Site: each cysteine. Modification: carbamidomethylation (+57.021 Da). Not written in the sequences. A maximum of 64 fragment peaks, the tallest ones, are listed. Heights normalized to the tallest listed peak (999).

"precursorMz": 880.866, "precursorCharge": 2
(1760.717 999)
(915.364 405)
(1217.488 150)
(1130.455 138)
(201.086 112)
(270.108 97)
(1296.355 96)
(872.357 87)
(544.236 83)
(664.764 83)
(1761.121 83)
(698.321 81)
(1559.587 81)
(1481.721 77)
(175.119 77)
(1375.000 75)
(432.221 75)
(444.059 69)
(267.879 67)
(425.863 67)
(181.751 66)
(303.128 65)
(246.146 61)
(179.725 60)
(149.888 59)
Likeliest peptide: (+42.01)-ASSQQSSQGCHEQER
Assignment confidence: 99%
Mods: acetylation on the N-terminus
Theoretical neutral mass: 1759.7180 Da
Explained intensity: 74%
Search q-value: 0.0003
Protein: dCMP deaminase (NEMVEDRAFT_v1g198805, A7RLD8)
Residues whose order the peaks leave open: A1-S2, S3-Q5, S7-Q8, G9-C10, H11-E12, Q13-E14
Matched peaks:
(1760.717 999) (precursor)
(915.364 405) (y7)
(1217.488 150) (y10)
(1130.455 138) (y9)
(201.086 112) (b2)
(270.108 97) (b3-H2O)
(1296.355 96) (unknown)
(872.357 87) (precursor-NH3(2+))
(544.236 83) (b5)
(664.764 83) (y11-NH3(2+))
(1761.121 83) (unknown)
(698.321 81) (y5)
(1559.587 81) (unknown)
(1481.721 77) (unknown)
(175.119 77) (y1)
(1375.000 75) (unknown)
(432.221 75) (y3)
(444.059 69) (unknown)
(267.879 67) (unknown)
(425.863 67) (unknown)
(181.751 66) (unknown)
(303.128 65) (SSQ internal)
(246.146 61) (unknown)
(179.725 60) (unknown)
(149.888 59) (unknown)

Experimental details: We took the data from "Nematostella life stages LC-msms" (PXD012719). Organism(s): Nematostella vectensis. Proteins were digested with trypsin. The mass spectrometer used for acquisition was Q Exactive. Fragments with a clear isotope pattern were recalculated as singly charged ions.